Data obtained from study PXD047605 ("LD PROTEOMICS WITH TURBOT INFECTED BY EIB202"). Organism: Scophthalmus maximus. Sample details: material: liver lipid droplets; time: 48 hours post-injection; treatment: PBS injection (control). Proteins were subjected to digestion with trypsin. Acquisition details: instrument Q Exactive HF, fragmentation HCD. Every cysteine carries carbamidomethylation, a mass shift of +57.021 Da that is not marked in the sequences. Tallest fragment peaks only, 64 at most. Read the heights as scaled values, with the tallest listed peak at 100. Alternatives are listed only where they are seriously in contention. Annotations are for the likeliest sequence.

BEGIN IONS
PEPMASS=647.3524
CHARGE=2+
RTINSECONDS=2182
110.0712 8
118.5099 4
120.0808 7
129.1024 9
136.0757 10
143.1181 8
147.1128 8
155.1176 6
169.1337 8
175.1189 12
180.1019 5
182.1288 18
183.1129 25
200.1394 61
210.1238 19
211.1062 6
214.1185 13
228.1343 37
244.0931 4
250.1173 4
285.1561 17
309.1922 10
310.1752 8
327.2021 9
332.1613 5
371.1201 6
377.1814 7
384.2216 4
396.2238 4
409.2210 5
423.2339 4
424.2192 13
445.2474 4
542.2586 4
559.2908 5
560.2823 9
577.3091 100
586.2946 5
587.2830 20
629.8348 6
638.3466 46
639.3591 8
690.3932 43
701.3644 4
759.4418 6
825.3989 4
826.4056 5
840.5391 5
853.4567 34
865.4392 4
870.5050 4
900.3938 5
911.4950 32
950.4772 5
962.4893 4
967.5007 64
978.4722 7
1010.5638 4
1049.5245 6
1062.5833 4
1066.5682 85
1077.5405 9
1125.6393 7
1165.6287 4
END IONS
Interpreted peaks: 136.0757 [imm. Y], 175.1189 [y1], 200.1394 [a2], 210.1238 [b2-H2O], 211.1062 [b2-NH3], 214.1185 [internal VN], 228.1343 [b2], 309.1922 [b3-H2O], 310.1752 [b3-NH3], 327.2021 [b3], 332.1613 [internal PAY], 377.1814 [internal VNY], 409.2210 [y3], 423.2339 [b4-H2O], 424.2192 [b4-NH3], 445.2474 [internal YLPA], 560.2823 [y5-NH3], 577.3091 [y5], 586.2946 [b5-H2O], 587.2830 [b5-NH3], 638.3466 [parent-H2O^2], 690.3932 [y6], 853.4567 [y7], 950.4772 [y8-NH3], 967.5007 [y8], 1066.5682 [y9], 1165.6287 [y10]
Candidate sequences:
  QVVNYLPAYAR [high, 99%]
Mods: none; Chemical formula: C60H92N16O16; Backbone bonds with an ion: 8 of 10; Measured neutral mass: 1292.690 Da; Residues the ladder does not order: P7-A8, Y9-A10